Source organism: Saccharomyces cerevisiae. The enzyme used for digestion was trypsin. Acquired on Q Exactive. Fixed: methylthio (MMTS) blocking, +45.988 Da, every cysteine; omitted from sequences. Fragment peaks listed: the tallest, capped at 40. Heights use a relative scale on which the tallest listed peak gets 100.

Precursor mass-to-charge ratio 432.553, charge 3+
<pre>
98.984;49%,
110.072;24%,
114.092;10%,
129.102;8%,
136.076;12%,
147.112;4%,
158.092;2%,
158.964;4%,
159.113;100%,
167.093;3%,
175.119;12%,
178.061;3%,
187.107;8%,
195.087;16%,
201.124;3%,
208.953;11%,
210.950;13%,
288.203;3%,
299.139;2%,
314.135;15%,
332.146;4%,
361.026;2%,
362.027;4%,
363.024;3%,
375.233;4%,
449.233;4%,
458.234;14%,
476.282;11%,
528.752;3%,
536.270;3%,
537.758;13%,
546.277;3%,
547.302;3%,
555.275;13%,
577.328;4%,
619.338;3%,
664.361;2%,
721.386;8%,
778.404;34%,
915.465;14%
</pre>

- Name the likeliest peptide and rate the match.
  SVGHHGGSTTSLR
Conf.: near certain, 99%

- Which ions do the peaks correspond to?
  110.072 (immonium H) | 158.092 (y1-NH3) | 159.113 (a2) | 167.093 (internal-GH-CO) | 175.119 (y1) | 187.107 (b2) | 195.087 (internal-GH) | 201.124 (internal-SL) | 288.203 (y2) | 332.146 (internal-GHH) | 375.233 (y3) | 449.233 (y9-H2O++) | 458.234 (y9++) | 476.282 (y4) | 555.275 (y11++) | 577.328 (y5) | 664.361 (y6) | 721.386 (y7) | 778.404 (y8) | 915.465 (y9)

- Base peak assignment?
  The peak at m/z 159.113 is a2: the first 2 residues (SV), charge 1+, minus CO.

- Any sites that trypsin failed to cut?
  The peptide contains none.

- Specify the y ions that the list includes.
  y1, y2, y3, y4, y5, y6, y7, y8, y9 and y11.